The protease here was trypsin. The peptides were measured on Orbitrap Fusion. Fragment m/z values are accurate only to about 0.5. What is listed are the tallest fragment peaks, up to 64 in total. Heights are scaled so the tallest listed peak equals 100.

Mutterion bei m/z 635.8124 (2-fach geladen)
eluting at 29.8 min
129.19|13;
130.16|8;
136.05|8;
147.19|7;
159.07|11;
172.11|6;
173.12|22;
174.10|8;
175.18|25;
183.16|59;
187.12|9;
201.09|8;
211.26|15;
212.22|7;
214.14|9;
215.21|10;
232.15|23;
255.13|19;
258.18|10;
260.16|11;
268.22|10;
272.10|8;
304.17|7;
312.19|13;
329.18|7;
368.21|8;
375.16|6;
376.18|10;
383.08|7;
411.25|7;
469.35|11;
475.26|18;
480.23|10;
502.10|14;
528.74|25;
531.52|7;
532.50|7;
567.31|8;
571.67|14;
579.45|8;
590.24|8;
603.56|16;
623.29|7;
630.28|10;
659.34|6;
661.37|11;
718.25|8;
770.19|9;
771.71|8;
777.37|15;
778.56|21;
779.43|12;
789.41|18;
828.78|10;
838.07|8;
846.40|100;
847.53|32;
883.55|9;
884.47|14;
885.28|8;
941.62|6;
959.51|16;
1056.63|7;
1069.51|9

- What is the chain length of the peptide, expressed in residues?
  It has 12 residues.

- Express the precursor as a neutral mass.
  It comes to 1269.610 Da, via (m/z − 1.00728) × 2.

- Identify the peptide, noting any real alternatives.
  #1 VDPIGGAADYHR	confident

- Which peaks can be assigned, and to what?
  136.05 immonium Y, 175.18 y1, 187.12 a2, 215.21 b2, 312.19 b3 or y2, 475.26 y3, 480.23 y9++, 528.74 y10++, 590.24 y4, 661.37 y5, 789.41 y7, 846.40 y8, 847.53 y8 isotope, 959.51 y9 or b10, 1056.63 y10

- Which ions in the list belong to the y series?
  y1, y3, y4, y5, y7, y8, y9 and y10.

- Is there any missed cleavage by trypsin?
  Missed sites: 0.